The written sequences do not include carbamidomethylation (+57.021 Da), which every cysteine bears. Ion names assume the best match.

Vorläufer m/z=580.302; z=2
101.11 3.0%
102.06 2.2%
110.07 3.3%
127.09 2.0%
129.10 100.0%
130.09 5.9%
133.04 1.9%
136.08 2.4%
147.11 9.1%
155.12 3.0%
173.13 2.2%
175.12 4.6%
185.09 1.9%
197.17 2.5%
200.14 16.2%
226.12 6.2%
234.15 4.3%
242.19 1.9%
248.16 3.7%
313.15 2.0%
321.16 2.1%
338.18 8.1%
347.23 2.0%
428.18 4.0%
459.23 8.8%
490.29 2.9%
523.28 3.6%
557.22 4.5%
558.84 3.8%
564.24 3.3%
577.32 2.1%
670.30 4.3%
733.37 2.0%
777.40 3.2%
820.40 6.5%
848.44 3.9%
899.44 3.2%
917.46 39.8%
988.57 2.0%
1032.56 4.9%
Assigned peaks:
147.11  y1 +K
248.16  y2 +T
490.29  y4 +EL
733.37  y6 +QD
820.40  y7 +S
917.46  y8 +P
459.23  y8++
523.28  y9++ +K
129.10  y1-H2O
130.09  y1-NH3
899.44  y8-H2O
226.12  b2-NH3
313.15  int PSQ
428.18  int PSQD
557.22  int PSQDE
670.30  int PSQDEL
101.11  Imm-K
102.06  Imm-E
Interpretation: (+43.01)-AKPSQDELTK, strong, 90%
Elemental formula: C48H82N14O19 | Monoisotopic mass: 1158.5881 Da | Share of listed intensity explained: 72% | From protein: Adenylyl cyclase-associated protein 1-like isoform X1 (LOC116295482, A0A6P8HUW0) | Measured neutral mass: 1158.589 Da | Stretches of unproven order: Q5-D6, E7-L8

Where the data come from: Sampled organism(s): Actinia fragacea. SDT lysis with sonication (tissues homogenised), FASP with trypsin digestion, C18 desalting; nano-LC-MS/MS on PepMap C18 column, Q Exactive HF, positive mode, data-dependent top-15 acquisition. Recorded for this sample: extract: SDT buffer protein extract, trypsin digest. Digest: trypsin. The peptide ions were fragmented by HCD; the mass spectrometer was Q Exactive HF.